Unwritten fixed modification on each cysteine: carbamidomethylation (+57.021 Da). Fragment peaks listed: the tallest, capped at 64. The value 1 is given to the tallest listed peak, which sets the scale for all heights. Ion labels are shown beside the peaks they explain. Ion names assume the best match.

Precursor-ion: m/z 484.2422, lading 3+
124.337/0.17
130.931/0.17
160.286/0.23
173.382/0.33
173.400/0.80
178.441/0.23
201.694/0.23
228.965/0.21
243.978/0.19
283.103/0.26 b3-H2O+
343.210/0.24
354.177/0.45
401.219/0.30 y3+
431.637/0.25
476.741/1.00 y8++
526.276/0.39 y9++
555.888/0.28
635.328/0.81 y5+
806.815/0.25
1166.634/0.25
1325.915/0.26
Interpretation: EGNVVGLM(+15.99)PHPER
Probability correct: 90%
Modifications: oxidation on M8
Chemical formula: C61H99N19O20S
Theoretical neutral mass: 1449.7034 Da
From protein: Phosphoribosylformylglycinamidine synthase subunit PurQ (purQ, A0A0D8FYA0)
Observed mass: 1449.705 Da

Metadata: The biological material was derived from Ferrimicrobium acidiphilum DSM 19497. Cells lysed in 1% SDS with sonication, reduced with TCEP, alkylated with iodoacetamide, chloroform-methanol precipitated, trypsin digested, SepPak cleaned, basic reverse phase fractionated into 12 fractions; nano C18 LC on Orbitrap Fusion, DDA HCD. The sample: run type: fraction series; strain: DSM 19497; material: cells; fraction: basic reverse phase fraction 04. The proteins had been digested by trypsin. Spectra from Orbitrap Fusion, fragmentation method HCD.